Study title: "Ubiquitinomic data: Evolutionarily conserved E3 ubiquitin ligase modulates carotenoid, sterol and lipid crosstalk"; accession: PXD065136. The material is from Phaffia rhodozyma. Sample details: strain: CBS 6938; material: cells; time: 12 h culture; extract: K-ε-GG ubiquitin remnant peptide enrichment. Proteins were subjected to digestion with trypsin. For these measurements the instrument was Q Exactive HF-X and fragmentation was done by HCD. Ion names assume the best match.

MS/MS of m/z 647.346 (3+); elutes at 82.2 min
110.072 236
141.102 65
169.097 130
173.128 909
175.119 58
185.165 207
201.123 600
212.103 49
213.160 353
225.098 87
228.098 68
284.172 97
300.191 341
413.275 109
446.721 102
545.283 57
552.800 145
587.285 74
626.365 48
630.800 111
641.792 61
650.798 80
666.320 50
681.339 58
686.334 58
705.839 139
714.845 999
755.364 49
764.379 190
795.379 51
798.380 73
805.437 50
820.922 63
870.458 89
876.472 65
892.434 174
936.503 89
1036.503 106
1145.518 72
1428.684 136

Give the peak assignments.
284.172: y2+; 545.283: y4+; 805.437: y6+; 876.472: y7+; 1036.503: y8+; 587.285: y9++; 630.800: y10++; 666.320: y11++; 1428.684: y12+; 714.845: y12++; 764.379: y13++; 820.922: y14++; 870.458: y15++; 201.123: b2+; 300.191: b3+; 413.275: b4+; 705.839: y12-H2O++; 173.128: a2+; 141.102: internal PA-CO; 169.097: internal PA; 185.165: internal IV-CO; 213.160: internal IV; 225.098: internal SH; 110.072: immonium H

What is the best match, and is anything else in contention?
SIVLVPASHC(+57.02)AFLNFHK [almost certain]

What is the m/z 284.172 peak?
Assignment for m/z 284.172: y2+, i.e. the last 2 residues (HK), charge 1+.

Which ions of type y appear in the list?
y2, y4, y6, y7, y8, y9, y10, y11, y12, y13, y14 and y15.

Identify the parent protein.
Pre-mRNA-splicing factor SLT11 (A0A0F7SX95), residues 263 to 279.